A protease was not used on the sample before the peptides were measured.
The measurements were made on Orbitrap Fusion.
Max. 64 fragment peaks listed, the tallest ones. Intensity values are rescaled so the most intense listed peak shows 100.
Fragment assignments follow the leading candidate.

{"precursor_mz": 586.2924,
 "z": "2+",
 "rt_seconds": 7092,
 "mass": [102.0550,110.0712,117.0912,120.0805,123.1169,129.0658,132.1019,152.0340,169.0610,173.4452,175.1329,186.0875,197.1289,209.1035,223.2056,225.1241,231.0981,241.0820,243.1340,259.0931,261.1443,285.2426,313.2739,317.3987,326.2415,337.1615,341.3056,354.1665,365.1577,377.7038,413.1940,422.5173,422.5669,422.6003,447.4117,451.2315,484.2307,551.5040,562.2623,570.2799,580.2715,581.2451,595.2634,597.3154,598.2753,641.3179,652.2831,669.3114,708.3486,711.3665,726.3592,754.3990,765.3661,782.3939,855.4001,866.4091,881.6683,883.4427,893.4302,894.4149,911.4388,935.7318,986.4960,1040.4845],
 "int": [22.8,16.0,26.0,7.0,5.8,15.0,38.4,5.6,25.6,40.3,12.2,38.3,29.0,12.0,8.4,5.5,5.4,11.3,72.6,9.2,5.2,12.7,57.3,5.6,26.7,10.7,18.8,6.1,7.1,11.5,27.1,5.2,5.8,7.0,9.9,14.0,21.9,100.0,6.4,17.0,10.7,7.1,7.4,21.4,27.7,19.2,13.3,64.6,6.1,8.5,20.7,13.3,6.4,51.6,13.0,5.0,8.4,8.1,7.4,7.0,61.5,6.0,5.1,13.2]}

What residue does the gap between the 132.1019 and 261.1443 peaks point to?
Taking the difference yields 129.0424, in agreement with glutamate (E), residue mass 129.0426.

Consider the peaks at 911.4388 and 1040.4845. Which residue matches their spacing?
The spacing of 129.0457 matches glutamate (E), whose residue mass is 129.0426.

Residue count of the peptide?
The peptide is 10 residues long.

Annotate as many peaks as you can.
{"132.10": "y1", "261.14": "y2", "711.37": "y6", "986.50": "y8", "186.09": "b2", "598.28": "b5", "669.31": "b6", "782.39": "b7", "911.44": "b8", "1040.48": "b9", "243.13": "y2-18", "169.06": "b2-17", "581.25": "b5-17", "652.28": "b6-17", "765.37": "b7-17", "893.43": "b8-18", "894.41": "b8-17", "570.28": "a5", "641.32": "a6", "754.40": "a7", "883.44": "a8", "209.10": "int HA", "231.10": "int EE-28", "241.08": "int EE-18", "259.09": "int EE", "337.16": "int QHA", "413.19": "int FQH", "451.23": "int HALE", "484.23": "int FQHA", "102.06": "imm. E", "110.07": "imm. H", "120.08": "imm. F"}

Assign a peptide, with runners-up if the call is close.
{"GQFQHALEEL": "99%"}

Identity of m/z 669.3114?
The peak at m/z 669.3114 is b6: the first 6 residues (GQFQHA), charge 1+.